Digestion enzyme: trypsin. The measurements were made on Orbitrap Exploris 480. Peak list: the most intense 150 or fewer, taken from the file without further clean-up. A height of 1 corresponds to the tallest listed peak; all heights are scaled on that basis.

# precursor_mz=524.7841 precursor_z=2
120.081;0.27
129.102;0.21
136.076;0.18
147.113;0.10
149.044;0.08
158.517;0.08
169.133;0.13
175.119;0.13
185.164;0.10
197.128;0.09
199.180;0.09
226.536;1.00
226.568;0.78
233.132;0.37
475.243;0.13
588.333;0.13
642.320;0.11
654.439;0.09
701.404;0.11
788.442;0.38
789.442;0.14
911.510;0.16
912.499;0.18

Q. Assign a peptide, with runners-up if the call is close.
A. M[Oxidation]LSLINWR - 99%

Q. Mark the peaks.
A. y1 175.119; b2-CH4SO 197.128; a2 233.132; y3 475.243; y4 588.333; y5 701.404; y6 788.442; y6 isotope 789.442

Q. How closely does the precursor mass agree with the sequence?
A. Since the calculated m/z is 524.7840, the error works out to +0.1 ppm.